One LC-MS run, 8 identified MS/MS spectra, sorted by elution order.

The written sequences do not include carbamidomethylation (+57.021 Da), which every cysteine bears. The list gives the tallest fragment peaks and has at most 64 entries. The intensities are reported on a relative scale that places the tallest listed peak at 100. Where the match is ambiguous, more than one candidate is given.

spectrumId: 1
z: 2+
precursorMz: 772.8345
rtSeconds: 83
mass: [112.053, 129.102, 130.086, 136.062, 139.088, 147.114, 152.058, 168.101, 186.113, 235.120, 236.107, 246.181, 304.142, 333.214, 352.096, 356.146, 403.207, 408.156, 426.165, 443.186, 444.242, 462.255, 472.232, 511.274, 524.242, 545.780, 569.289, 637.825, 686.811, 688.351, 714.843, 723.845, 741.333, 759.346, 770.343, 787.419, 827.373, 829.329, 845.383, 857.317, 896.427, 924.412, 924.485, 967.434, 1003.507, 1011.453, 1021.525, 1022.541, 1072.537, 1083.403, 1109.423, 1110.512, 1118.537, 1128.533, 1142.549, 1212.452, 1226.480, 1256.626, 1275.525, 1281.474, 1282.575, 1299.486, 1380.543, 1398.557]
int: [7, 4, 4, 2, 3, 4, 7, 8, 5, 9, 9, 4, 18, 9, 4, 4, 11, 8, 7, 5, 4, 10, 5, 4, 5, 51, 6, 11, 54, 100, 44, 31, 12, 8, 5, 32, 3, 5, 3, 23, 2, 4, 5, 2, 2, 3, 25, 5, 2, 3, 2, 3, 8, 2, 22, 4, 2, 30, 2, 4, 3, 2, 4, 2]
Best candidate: GDPSS[Phospho]PHVPEESVK [confident]
Elemental formula: C62H98N17O27P | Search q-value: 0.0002 | Order taken from the database: G1-D2, P3-S5, P9-E10
Ions assigned: 147.114 -> y1 +K, 246.181 -> y2 +V, 333.214 -> y3 +S, 462.255 -> y4 +E, 688.351 -> y6 +PE, 787.419 -> y7 +V, 924.485 -> y8 +H, 1021.525 -> y9 +P, 511.274 -> y9++, 686.811 -> y12++ +PSS[Phospho], 857.317 -> b8, 1083.403 -> b10 +PE, 1212.452 -> b11 +E, 1299.486 -> b12 +S, 1398.557 -> b13 +V, 129.102 -> y1-H2O, 130.086 -> y1-NH3, 444.242 -> y4-H2O, 1003.507 -> y9-H2O, 545.780 -> y10-H3PO4++, 637.825 -> y12-H3PO4++, 426.165 -> b5-H3PO4, 759.346 -> b8-H3PO4, 1281.474 -> b12-H2O, 1380.543 -> b13-H2O, 829.329 -> a8, 723.845 -> precursor-H3PO4++, 235.120 -> int. PH, 356.146 -> int. PEE

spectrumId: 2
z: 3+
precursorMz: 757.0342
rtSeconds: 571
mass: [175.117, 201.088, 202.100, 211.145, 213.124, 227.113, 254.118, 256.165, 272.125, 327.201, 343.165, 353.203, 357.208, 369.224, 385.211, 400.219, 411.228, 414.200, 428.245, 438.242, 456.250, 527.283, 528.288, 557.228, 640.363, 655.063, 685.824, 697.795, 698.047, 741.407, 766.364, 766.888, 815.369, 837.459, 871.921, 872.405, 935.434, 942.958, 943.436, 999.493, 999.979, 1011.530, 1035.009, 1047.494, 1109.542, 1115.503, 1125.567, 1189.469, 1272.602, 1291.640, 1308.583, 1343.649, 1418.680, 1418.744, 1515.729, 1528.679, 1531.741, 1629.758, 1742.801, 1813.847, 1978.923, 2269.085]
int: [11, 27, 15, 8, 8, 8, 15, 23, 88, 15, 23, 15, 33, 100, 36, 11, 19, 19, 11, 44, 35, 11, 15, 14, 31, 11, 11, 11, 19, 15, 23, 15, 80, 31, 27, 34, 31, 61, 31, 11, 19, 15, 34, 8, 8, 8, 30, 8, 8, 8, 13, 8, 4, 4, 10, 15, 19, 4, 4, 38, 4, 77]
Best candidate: AEALAALTSAFNSSPSSKS[Phospho]PPR [fairly confident]
Elemental formula: C94H154N27O36P | Order taken from the database: A1-E2, S9-S14, P15-S19
Ions assigned: 175.117 -> y1 +R, 369.224 -> y3 +PP, 935.434 -> y8, 1528.679 -> y14, 1629.758 -> y15 +T, 815.369 -> y15++, 1742.801 -> y16 +L, 871.921 -> y16++, 1813.847 -> y17 +A, 942.958 -> y18++ +A, 999.493 -> y19++ +L, 1035.009 -> y20++ +A, 201.088 -> b2 +AE, 272.125 -> b3 +A, 385.211 -> b4 +L, 456.250 -> b5 +A, 527.283 -> b6 +A, 640.363 -> b7 +L, 741.407 -> b8 +T, 837.459 -> y8-H3PO4, 1011.530 -> y10-H3PO4, 1125.567 -> y11-H3PO4, 1343.649 -> y13-H3PO4, 1531.741 -> y15-H3PO4, 766.364 -> y15-H3PO4++, 254.118 -> b3-H2O, 438.242 -> b5-H2O, 2269.085 -> precursor, 256.165 -> int. ALA, 327.201 -> int. ALAA, 400.219 -> int. PSSK

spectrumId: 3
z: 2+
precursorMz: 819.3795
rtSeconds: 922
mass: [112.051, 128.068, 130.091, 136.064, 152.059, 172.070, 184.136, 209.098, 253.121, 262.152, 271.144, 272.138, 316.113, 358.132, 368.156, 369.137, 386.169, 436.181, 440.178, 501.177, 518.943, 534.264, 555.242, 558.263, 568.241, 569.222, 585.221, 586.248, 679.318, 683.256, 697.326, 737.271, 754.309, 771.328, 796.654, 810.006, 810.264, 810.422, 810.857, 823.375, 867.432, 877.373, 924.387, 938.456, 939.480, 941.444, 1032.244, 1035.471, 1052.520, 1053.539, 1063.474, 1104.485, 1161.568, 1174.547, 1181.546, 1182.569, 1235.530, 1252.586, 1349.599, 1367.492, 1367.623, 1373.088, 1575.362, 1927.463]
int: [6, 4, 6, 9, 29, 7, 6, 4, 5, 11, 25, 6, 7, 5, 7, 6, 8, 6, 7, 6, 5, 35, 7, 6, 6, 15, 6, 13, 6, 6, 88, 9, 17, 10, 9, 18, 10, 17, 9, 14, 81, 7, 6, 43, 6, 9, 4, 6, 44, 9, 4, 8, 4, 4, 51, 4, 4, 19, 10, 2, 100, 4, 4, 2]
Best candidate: NGVDAENAGIYGSQSR [confident]
Elemental formula: C66H104N22O27 | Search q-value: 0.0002 | Protein match: Protein LHCP TRANSLOCATION DEFECT (LTD, Q8VY88) | Taxon: Arabidopsis thaliana | Order taken from the database: N1-G2, G12-Q14, S15-R16
Ions assigned: 262.152 -> y2 +SR, 534.264 -> y5 +GSQ, 697.326 -> y6 +Y, 810.422 -> y7 +I, 867.432 -> y8 +G, 938.456 -> y9 +A, 1052.520 -> y10 +N, 1181.546 -> y11 +E, 1252.586 -> y12 +A, 1367.623 -> y13 +D, 172.070 -> b2 +NG, 271.144 -> b3 +V, 386.169 -> b4 +D, 586.248 -> b6 +AE, 771.328 -> b8 +NA, 941.444 -> b10 +GI, 1104.485 -> b11 +Y, 679.318 -> y6-H2O, 1035.471 -> y10-NH3, 1349.599 -> y13-H2O, 368.156 -> b4-H2O, 369.137 -> b4-NH3, 440.178 -> b5-NH3, 568.241 -> b6-H2O, 569.222 -> b6-NH3, 683.256 -> b7-NH3, 754.309 -> b8-NH3, 810.857 -> precursor-NH3++, 316.113 -> int. DAE, 436.181 -> int. YGSQ

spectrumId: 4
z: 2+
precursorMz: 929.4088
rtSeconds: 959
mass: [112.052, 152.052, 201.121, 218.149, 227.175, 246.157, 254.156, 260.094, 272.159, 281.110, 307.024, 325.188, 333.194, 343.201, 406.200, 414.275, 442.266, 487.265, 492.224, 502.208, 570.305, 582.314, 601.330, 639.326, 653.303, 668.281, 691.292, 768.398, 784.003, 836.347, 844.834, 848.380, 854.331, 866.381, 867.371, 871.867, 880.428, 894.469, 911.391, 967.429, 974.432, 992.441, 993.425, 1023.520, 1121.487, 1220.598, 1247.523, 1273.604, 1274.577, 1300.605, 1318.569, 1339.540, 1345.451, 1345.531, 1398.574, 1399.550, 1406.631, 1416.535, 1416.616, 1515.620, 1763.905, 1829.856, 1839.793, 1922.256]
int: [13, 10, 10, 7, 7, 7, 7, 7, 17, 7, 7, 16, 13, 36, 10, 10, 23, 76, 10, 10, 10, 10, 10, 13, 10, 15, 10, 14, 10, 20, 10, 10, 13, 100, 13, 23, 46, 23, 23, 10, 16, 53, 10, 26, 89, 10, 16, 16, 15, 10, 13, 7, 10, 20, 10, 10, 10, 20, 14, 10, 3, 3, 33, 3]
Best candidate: TVAAVAGS[Phospho]PGTPTT[Phospho]PGSAR [confident]
Elemental formula: C71H122N22O32P2 | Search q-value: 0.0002 | Order taken from the database: T1-V2, G7-S8, P9-G10, P12-T13, P15-G16, A18-R19
Ions assigned: 246.157 -> y2 +AR, 333.194 -> y3 +S, 487.265 -> y5 +PG, 668.281 -> y6 +T[Phospho], 866.381 -> y8 +PT, 967.429 -> y9 +T, 1121.487 -> y11 +PG, 1345.531 -> y13 +GS[Phospho], 1416.535 -> y14 +A, 1515.620 -> y15 +V, 201.121 -> b2 +TV, 272.159 -> b3 +A, 343.201 -> b4 +A, 442.266 -> b5 +V, 992.441 -> b11, 570.305 -> y6-H3PO4, 768.398 -> y8-H3PO4, 848.380 -> y8-H2O, 1023.520 -> y11-H3PO4, 1247.523 -> y13-H3PO4, 1318.569 -> y14-H3PO4, 1399.550 -> y14-NH3, 325.188 -> b4-H2O, 894.469 -> b11-H3PO4, 974.432 -> b11-H2O, 1273.604 -> b14-H3PO4, 414.275 -> a5, 880.428 -> precursor-H3PO4++

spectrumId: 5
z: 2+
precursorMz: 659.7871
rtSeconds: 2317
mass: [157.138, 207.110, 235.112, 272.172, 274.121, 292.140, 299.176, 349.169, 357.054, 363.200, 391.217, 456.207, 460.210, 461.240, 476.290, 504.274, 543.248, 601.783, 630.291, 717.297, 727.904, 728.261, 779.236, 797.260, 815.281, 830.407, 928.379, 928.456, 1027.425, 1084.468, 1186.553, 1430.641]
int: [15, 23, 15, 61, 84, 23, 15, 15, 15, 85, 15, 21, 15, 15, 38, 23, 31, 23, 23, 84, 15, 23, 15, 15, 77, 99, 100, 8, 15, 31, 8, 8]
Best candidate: FSGVLSSSDS[Phospho]PR [fairly confident]
Elemental formula: C52H84N15O23P | Order taken from the database: F1-S2, G3-V4, L5-S6, S7-S10, P11-R12
Ions assigned: 272.172 -> y2 +PR, 728.261 -> y6, 928.379 -> y8 +LS, 1084.468 -> y10 +GV, 543.248 -> y5-H3PO4, 630.291 -> y6-H3PO4, 830.407 -> y8-H3PO4, 274.121 -> b3-H2O, 207.110 -> a2

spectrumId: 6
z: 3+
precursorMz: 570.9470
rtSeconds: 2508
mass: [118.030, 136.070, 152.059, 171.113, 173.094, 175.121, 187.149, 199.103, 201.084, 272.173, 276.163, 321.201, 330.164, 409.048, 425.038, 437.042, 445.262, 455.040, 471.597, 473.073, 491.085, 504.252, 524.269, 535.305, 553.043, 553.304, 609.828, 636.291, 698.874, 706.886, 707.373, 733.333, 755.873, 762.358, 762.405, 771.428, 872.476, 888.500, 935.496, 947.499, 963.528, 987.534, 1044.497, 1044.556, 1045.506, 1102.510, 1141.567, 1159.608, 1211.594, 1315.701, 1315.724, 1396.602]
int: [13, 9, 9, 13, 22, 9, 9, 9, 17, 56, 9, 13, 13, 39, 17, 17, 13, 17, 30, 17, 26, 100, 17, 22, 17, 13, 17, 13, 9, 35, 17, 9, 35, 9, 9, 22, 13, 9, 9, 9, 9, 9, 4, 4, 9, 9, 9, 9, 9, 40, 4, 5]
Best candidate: AEPPTLDTPRPPS[Phospho]PR [fairly confident] or AEPPTLDT[Phospho]PRPPSPR [doubtful]
The peaks do not settle the modification site.
Elemental formula: C71H116N21O26P | Order taken from the database: A1-E2, P3-L6, D7-S13
Ions assigned, assuming the first: 175.121 -> y1 +R, 272.173 -> y2 +P, 1102.510 -> y9, 755.873 -> y13++, 504.252 -> y13+++, 201.084 -> b2 +AE, 535.305 -> y5-H3PO4, 445.262 -> y8-H3PO4++, 609.828 -> y11-H3PO4++, 1315.701 -> y12-H3PO4, 706.886 -> y13-H3PO4++, 173.094 -> a2, 330.164 -> int. TLD

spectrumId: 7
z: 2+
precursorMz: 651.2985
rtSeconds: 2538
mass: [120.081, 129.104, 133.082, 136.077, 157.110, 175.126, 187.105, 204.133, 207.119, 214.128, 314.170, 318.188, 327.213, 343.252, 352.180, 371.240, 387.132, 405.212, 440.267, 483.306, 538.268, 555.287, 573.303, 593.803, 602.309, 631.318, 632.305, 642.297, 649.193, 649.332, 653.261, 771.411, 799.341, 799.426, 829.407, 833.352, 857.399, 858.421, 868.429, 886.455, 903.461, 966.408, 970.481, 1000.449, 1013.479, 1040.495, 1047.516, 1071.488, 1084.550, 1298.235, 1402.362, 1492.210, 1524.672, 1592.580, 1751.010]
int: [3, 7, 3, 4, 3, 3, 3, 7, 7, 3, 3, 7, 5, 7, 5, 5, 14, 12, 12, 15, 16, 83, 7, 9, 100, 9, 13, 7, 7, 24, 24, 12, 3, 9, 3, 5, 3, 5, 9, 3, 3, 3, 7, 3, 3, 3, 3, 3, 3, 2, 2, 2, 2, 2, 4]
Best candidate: RTLS[Phospho]DPFSNGK [confident]
Elemental formula: C52H85N16O21P | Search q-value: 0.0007 | Order taken from the database: R1-L3, S4-D5, P6-F7, S8-N9, G10-K11
Ions assigned: 204.133 -> y2 +GK, 405.212 -> y4 +SN, 649.332 -> y6 +PF, 371.240 -> b3 +RTL, 653.261 -> b5 +S[Phospho]D, 129.104 -> y1-H2O, 187.105 -> y2-NH3, 631.318 -> y6-H2O, 632.305 -> y6-NH3, 1047.516 -> y10-H3PO4, 440.267 -> b4-H3PO4, 555.287 -> b5-H3PO4, 886.455 -> b8-H3PO4, 966.408 -> b8-H2O, 343.252 -> a3, 602.309 -> precursor-H3PO4++, 642.297 -> precursor-H2O++, 120.081 -> immonium F

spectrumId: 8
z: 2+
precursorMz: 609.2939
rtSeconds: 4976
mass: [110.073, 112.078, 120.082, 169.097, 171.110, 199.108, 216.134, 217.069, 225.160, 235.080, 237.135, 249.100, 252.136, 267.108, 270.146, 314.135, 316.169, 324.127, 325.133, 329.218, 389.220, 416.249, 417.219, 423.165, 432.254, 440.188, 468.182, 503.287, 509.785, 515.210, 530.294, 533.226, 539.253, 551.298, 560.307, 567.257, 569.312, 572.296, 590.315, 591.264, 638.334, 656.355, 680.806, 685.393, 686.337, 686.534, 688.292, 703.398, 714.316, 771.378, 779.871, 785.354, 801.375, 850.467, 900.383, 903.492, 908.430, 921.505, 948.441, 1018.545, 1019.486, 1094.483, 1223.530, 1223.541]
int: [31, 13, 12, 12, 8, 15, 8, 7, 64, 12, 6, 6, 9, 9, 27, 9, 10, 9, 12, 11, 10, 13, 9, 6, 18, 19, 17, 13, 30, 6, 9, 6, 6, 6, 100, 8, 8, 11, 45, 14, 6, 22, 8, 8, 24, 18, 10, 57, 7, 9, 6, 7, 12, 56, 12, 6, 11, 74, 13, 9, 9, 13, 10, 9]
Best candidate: TPAFLSSSLS[Phospho]K [fairly confident]
Elemental formula: C51H85N12O20P | Order taken from the database: T1-P2, S6-K11
Ions assigned: 688.292 -> y6, 801.375 -> y7 +L, 948.441 -> y8 +F, 1019.486 -> y9 +A, 199.108 -> b2 +TP, 270.146 -> b3 +A, 417.219 -> b4 +F, 530.294 -> b5 +L, 216.134 -> y2-H3PO4, 329.218 -> y3-H3PO4, 416.249 -> y4-H3PO4, 503.287 -> y5-H3PO4, 590.315 -> y6-H3PO4, 703.398 -> y7-H3PO4, 850.467 -> y8-H3PO4, 921.505 -> y9-H3PO4, 1018.545 -> y10-H3PO4, 509.785 -> y10-H3PO4++, 252.136 -> b3-H2O, 171.110 -> a2, 389.220 -> a4, 560.307 -> precursor-H3PO4++, 169.097 -> int. PA, 120.082 -> immonium F

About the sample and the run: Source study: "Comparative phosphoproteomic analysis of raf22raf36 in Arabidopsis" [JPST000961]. The sample is from Arabidopsis thaliana. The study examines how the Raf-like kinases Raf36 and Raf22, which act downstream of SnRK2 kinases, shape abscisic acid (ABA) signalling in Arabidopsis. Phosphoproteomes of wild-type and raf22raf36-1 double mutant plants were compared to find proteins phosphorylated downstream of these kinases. Digestion enzyme: trypsin. Acquisition instrument: TripleTOF 5600.